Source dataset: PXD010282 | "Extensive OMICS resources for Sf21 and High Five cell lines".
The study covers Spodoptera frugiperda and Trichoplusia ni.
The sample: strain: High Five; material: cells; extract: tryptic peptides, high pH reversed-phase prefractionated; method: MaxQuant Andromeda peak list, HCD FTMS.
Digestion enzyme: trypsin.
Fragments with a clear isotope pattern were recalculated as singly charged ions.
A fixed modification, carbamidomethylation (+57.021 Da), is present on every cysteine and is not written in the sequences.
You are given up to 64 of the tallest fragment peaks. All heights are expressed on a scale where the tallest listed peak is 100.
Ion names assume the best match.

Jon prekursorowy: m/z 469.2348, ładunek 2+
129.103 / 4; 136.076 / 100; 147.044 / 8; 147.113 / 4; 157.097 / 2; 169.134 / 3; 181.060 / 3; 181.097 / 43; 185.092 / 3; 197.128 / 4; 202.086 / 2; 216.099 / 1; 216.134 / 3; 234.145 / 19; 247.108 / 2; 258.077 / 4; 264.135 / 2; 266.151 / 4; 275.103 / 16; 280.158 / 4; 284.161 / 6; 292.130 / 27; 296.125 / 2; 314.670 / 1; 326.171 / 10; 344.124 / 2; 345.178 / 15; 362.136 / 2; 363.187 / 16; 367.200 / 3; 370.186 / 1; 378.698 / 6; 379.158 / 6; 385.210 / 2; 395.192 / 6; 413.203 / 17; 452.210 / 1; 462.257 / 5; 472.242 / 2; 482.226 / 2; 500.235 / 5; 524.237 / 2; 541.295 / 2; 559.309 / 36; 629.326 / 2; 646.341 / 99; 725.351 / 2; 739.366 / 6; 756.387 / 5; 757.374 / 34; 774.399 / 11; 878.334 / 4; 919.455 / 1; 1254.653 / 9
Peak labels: 129.103 -> y1-H2O | 136.076 -> imm Y | 147.113 -> y1 | 157.097 -> int SP-CO | 169.134 -> int PV-CO | 185.092 -> int SP | 197.128 -> int PV | 216.099 -> int QS | 216.134 -> y2-H2O | 234.145 -> y2 | 264.135 -> a2 | 266.151 -> int SPV-H2O | 275.103 -> b2-NH3 | 280.158 -> y5++ | 284.161 -> int SPV | 292.130 -> b2 | 314.670 -> y6-H2O++ | 326.171 -> int PVE | 345.178 -> y3-H2O | 362.136 -> b3-NH3 | 363.187 -> y3 | 378.698 -> y7-H2O++ | 379.158 -> b3 | 413.203 -> int SPVE | 462.257 -> y4 | 541.295 -> y5-H2O | 559.309 -> y5 | 646.341 -> y6 | 756.387 -> y7-H2O | 757.374 -> y7-NH3 | 774.399 -> y7
Suggested sequence: YQSPVESK
Est. probability: 0.99
Mods: none; Elemental formula: C41H64N10O15; Error: -0.2 ppm; Intensity explained: 80%; Cleavages seen: 7 of 7; Protein's organism: Trichoplusia ni